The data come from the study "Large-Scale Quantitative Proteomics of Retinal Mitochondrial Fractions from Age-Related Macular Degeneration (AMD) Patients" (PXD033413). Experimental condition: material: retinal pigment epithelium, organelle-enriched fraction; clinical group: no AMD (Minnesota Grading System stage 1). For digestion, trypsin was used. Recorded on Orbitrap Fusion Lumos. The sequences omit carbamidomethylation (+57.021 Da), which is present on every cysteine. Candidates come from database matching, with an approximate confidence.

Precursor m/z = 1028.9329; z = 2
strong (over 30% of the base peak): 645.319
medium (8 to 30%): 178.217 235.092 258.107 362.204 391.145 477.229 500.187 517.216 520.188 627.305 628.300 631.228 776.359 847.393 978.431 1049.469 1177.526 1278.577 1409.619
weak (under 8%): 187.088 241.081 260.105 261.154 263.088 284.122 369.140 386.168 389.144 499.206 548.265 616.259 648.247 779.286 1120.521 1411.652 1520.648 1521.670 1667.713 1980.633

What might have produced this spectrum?
MMQEQMTGAAMAMPADTNK - confident

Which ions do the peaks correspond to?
{"261.154": "y2 +NK", "362.204": "y3 +T", "477.229": "y4 +D", "548.265": "y5 +A", "645.319": "y6 +P", "776.359": "y7 +M", "847.393": "y8 +A", "978.431": "y9 +M", "1049.469": "y10 +A", "1177.526": "y12 +GA", "1278.577": "y13 +T", "1409.619": "y14 +M", "263.088": "b2 +MM", "391.145": "b3 +Q", "520.188": "b4 +E", "648.247": "b5 +Q", "779.286": "b6 +M", "627.305": "y6-H2O", "1520.648": "y15-NH3", "235.092": "a2", "258.107": "int QE", "260.105": "int MQ", "284.122": "int PAD", "386.168": "int QEQ"}

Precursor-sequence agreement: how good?
The error is -2.1 ppm, given a calculated m/z of 1028.9351.

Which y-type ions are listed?
y2, y3, y4, y5, y6, y7, y8, y9, y10, y12, y13 and y14.

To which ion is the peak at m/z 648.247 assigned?
m/z 648.247, ion b5, the first 5 residues (MMQEQ), charge 1+.

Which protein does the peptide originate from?
ER membrane protein complex subunit 3 (EMC3, Q9P0I2), residues 198 to 216.